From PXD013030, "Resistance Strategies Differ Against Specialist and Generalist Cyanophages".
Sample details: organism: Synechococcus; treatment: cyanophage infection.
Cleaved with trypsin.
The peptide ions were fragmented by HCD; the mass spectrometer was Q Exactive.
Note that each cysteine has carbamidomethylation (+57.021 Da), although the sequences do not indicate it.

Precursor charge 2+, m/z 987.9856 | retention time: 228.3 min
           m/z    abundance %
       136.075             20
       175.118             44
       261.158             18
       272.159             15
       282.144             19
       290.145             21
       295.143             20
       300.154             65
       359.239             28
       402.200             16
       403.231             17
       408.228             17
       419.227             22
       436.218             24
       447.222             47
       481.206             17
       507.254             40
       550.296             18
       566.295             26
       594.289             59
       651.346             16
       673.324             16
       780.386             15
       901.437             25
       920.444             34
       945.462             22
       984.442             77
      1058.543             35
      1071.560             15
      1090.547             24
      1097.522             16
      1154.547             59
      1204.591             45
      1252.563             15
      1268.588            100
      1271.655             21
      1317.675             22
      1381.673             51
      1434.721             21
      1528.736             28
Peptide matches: {"ADIFFINGLGM(ox)ETFLDR": "99%"}
Elemental formula: C90H135N21O27S
Monoisotopic mass: 1973.9557 Da
Precursor mass error: +0.5 ppm
Matched intensity: 74%
Bonds covered: 13 of 16
Precursor neutral mass: 1973.957 Da
Residues whose order the peaks leave open: A1-I3, G10-M11
Fragment matches:
175.118,y_1 +R
290.145,y_2 +D
403.231,y_3 +L
550.296,y_4 +F
651.346,y_5 +T
780.386,y_6 +E
984.442,y_8 +GM(ox)
1097.522,y_9 +L
1154.547,y_10 +G
1268.588,y_11 +N
1381.673,y_12 +I
1528.736,y_13 +F
300.154,b_3 +ADI
447.222,b_4 +F
594.289,b_5 +F
920.444,y_8-64
1090.547,y_10-64
1204.591,y_11-64
1317.675,y_12-64
282.144,b_3-18
272.159,a_3
419.227,a_4
566.295,a_5
261.158,internal IF
295.143,internal FF
408.228,internal IFF